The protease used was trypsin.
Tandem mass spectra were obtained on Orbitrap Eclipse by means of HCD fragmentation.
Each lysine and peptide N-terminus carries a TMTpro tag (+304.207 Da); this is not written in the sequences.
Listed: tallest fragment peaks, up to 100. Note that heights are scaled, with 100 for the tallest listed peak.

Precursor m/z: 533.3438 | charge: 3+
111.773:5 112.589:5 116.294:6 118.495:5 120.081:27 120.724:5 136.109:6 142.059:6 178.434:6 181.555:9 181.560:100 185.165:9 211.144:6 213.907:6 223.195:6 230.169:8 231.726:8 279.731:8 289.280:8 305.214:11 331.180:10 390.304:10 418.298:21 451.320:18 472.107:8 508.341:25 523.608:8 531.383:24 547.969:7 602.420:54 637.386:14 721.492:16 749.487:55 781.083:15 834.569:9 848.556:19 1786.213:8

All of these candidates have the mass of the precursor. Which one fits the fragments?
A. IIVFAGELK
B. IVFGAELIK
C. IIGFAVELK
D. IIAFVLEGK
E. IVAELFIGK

D: IIAFVLEGK. Matched b and y ions stand at 4 for A, 2 for B, 3 for C, 8 for D and 3 for E.

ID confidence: firm
Matched peaks: 120.081 -> Imm-F, 305.214 -> whole tag, 390.304 -> a1, 418.298 -> b1, 451.320 -> y1, 508.341 -> y2, 531.383 -> b2, 602.420 -> b3, 637.386 -> y3, 721.492 -> a4, 749.487 -> b4, 848.556 -> b5